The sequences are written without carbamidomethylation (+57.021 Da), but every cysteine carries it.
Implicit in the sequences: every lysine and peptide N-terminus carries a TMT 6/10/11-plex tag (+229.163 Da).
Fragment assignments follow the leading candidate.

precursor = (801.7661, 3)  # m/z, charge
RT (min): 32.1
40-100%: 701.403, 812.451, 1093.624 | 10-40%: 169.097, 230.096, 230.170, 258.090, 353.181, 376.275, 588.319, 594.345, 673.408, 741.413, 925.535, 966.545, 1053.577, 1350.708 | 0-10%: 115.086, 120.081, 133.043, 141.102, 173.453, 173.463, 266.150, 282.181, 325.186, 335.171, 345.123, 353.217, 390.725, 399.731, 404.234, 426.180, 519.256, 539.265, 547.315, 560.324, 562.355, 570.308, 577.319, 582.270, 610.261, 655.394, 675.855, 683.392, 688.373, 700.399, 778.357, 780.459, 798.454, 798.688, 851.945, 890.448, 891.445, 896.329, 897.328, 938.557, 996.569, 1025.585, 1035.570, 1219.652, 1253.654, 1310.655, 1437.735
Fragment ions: y1 376.275; y2 594.345; y3 741.413; y4 812.451; y5 925.535; y6 996.569; y7 1093.624; y7(2+) 547.315; y8 1253.654; y9 1350.708; y9(2+) 675.855; y10 1437.735; y13(2+) 851.945; b2 404.234; b4 588.319; b5 701.403; b6 798.454; b8 966.545; b9 1053.577; b11 1310.655; y2-17 577.319; b4-18 570.308; b5-18 683.392; b9-18 1035.570; a4 560.324; a5 673.408; a9 1025.585; PA-28 internal 141.102; PA internal 169.097; PC-28 internal 230.096; PC internal 258.090; PPA internal 266.150; PAL internal 282.181; SPC internal 345.123; PPAS internal 353.181; PALA internal 353.217; PCPA internal 426.180; PCPAL internal 539.265; PPASPC internal 610.261; immonium F 120.081; immonium C(cam) 133.043; whole tag 230.170
Likeliest peptide: SSPSLPPASPCPALAFW[Dioxidation]K (fairly high, 90%)
PTMs: dioxidation on W17; Monoisotopic mass: 2402.2710 Da; Precursor mass error: +2.3 ppm; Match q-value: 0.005; Protein match: Protein MENT (MENT, Q9BUN1); Residues: 296-313; Order not fixed by the main ion series: S1-S2, P3-S4, P7-A8

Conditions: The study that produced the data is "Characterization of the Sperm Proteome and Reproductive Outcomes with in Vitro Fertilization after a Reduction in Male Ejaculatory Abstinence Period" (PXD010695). Sample: Homo sapiens. The protein sample was treated with trypsin for digestion. Setup: Orbitrap Fusion, HCD.